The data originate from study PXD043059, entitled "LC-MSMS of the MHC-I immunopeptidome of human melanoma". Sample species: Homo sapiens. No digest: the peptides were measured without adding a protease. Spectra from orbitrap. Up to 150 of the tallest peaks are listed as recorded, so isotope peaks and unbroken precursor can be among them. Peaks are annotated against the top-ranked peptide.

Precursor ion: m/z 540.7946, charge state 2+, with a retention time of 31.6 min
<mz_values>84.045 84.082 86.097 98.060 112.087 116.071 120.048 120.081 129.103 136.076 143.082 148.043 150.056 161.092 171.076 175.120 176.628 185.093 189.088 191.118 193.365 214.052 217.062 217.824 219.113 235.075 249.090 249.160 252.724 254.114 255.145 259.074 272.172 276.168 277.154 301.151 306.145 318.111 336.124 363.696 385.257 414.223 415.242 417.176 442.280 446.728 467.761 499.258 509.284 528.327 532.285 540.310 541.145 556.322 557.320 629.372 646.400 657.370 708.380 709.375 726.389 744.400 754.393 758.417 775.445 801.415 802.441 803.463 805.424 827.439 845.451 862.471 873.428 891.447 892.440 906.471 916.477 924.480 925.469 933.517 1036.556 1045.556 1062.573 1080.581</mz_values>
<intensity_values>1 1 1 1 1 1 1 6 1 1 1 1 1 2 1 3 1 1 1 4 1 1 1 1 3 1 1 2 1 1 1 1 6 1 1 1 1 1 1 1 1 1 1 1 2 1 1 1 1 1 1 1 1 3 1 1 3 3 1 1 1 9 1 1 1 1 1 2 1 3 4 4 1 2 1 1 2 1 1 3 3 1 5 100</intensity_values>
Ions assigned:
- 175.12: y(1)
- 276.17: y(2)
- 646.40: y(5)
- 775.45: y(6)
- 862.47: y(7)
- 933.52: y(8)
- 219.11: b(2)
- 306.15: b(3)
- 805.42: b(7)
- 906.47: b(8)
- 415.24: y(3)-NH3
- 528.33: y(4)-NH3
- 629.37: y(5)-NH3
- 758.42: y(6)-NH3
- 845.45: y(7)-NH3
- 916.48: y(8)-NH3
- 417.18: b(4)-H2O
- 191.12: a(2)
- 532.29: p-NH3(2+)
- 1080.58: p
- 84.05: immonium E-H2O
- 86.10: immonium L/I
- 112.09: immonium R-NH3
- 120.08: immonium F
Assignment: FASETIRTR - 99%
Mods: none; Theoretical neutral mass: 1079.5724 Da; Error: +2.1 ppm; Backbone bonds with an ion: 6 of 8; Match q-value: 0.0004; Protein: Spectrin alpha chain, non-erythrocytic 1 (SPTAN1, Q13813); Residues: 115-123; Taxon: Homo sapiens; Order taken from the database: T5-R7